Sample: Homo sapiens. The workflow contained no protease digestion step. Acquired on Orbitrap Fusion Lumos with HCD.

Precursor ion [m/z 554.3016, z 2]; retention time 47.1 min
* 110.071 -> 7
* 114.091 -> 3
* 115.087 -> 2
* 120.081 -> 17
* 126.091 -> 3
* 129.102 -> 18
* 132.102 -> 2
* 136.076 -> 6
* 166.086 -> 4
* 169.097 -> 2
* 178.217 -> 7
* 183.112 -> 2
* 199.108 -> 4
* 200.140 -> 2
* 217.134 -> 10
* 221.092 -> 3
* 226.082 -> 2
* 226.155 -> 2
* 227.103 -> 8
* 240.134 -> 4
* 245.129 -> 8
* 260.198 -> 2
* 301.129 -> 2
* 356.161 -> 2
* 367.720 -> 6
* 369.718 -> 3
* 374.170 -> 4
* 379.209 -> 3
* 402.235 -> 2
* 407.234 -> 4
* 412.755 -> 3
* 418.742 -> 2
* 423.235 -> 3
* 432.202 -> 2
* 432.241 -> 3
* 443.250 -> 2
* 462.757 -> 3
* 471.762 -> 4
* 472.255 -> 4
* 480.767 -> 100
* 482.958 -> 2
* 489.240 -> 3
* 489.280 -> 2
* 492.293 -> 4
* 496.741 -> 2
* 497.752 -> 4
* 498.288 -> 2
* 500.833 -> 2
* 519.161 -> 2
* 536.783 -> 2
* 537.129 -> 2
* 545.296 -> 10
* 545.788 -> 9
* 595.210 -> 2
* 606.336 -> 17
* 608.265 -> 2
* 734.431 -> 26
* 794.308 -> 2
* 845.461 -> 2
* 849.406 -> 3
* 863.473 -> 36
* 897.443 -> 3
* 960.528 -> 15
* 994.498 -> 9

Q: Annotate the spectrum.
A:
y1	166.086
y3	379.209
y4	492.293
y5	606.336
y6	734.431
y6++	367.720
y7	863.473
y7++	432.241
y8	960.528
y8++	480.767
b2	245.129
b3	374.170
b7++	443.250
b8++	471.762
y7-H2O	845.461
y7-H2O++	423.235
y8-NH3++	472.255
b3-H2O	356.161
b8-H2O++	462.757
a2	217.134
prec-H2O++	545.296
prec-NH3++	545.788
int. PE-CO	199.108
int. PE	227.103
Imm-F	120.081

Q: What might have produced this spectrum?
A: FPEKNIRGF
ID confidence: 0.99
Close rivals: none

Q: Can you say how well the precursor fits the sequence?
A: theoretical_mz=554.3009; error=+1.2 ppm.

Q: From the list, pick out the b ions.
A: b2, b3, b7 and b8.